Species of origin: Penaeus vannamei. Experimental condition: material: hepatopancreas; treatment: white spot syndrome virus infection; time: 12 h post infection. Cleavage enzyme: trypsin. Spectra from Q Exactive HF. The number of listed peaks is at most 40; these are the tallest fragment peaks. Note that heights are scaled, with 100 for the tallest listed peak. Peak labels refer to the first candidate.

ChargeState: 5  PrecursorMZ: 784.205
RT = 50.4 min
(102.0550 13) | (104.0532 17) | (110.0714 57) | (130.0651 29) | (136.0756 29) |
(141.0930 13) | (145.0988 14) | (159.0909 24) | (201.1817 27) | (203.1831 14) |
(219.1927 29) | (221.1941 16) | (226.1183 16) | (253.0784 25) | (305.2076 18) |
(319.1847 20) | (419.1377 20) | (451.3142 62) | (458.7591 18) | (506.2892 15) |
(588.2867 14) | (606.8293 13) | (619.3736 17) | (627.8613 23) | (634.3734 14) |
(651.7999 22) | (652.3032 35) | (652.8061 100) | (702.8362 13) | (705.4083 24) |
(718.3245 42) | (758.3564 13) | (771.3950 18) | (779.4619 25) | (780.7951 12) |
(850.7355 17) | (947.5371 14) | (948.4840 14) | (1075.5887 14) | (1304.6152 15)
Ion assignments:
mz,ion
451.3142,y1
779.4619,y4
458.7591,y5(2+)
627.8613,y8(2+)
634.3734,b3
705.4083,b4
947.5371,b6
1075.5887,b7
606.8293,b8(2+)
850.7355,b19(3+)
506.2892,y6-H2O(2+)
780.7951,precursor-NH3(5+)
102.0550,immonium E
104.0532,immonium M
110.0714,immonium H
Suggested sequence: [iTRAQ8plex]-TVEAIEQHMAEGQREEEMFIPQLHAQEK[iTRAQ8plex] (0.90)
Mods: an iTRAQ 8-plex tag on the N-terminus and an iTRAQ 8-plex tag on K28
Formula: C155[13C]14H270N46[15N]2O54S2
Share of listed intensity explained: 36%
Bonds covered: 10 of 27
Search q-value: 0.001
Neutral mass: 3915.989 Da
Order taken from the database: T1-E3, I5-E6, M9-F19, P21-L23, A25-E27